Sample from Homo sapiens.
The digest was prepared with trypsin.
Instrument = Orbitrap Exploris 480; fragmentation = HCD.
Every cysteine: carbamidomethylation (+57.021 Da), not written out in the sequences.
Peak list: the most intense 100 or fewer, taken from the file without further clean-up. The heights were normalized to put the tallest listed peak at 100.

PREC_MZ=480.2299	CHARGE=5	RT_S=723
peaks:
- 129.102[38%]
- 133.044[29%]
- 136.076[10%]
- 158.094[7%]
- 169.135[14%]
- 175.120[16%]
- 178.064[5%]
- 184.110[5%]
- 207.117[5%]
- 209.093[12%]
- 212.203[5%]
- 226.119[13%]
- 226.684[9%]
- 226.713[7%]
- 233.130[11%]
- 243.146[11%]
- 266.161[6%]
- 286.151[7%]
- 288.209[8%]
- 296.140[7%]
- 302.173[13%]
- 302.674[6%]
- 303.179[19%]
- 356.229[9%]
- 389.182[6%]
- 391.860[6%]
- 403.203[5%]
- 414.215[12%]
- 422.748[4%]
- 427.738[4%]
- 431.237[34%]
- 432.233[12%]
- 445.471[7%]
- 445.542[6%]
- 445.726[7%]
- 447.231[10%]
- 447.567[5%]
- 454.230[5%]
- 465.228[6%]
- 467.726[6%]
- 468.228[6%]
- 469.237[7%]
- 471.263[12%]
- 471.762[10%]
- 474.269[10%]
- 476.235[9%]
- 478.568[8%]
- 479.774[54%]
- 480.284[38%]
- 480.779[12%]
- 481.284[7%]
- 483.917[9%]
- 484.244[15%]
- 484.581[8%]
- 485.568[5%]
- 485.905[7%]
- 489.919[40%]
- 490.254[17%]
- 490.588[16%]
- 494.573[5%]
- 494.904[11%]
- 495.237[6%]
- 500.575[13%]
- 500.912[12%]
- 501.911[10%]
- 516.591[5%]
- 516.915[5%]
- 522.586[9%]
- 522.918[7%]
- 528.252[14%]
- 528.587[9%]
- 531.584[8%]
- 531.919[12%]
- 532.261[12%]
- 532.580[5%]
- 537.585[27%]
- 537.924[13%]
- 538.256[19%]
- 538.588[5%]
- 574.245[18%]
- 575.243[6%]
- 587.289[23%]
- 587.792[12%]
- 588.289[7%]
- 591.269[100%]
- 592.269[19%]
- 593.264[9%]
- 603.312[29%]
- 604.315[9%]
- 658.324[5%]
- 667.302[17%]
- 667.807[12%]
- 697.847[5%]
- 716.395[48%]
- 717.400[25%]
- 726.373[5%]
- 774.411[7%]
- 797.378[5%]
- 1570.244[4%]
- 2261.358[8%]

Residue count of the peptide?
A total of 19 residues.

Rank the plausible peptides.
HKLSHSDEKPYQCPVCQQR
Reliability: 98%

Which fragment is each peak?
591.269 [y4], 431.237 [y3], 133.044 [imm. C(cam)], 537.585 [b13(3+)], 592.269 [y4 iso1], 538.256 [b13(3+) iso2], 303.179 [y2], 574.245 [y4-NH3], 175.120 [y1], 484.244 [b12(3+)], 537.924 [b13(3+) iso1], 302.173 [b5(2+)], 414.215 [y3-NH3], 531.919 [y12(3+) iso1], 136.076 [imm. Y], 484.581 [b12(3+) iso1], 531.584 [y12(3+)], 296.140 [y4(2+)], 286.151 [y2-NH3], 158.094 [y1-NH3], 468.228 [b8(2+) iso1], 575.243 [y4-NH3 iso1], 467.726 [b8(2+)], 266.161 [b2], 389.182 [internal PYQ], 302.674 [b5(2+) iso1], 538.588 [b13(3+) iso3], 403.203 [b7(2+)]
Likely interfering peptide: NKLEGEIR (2+), giving 243.146 [b2], 356.229 [b3], 474.269 [y4], 603.312 [y5], 716.395 [y6]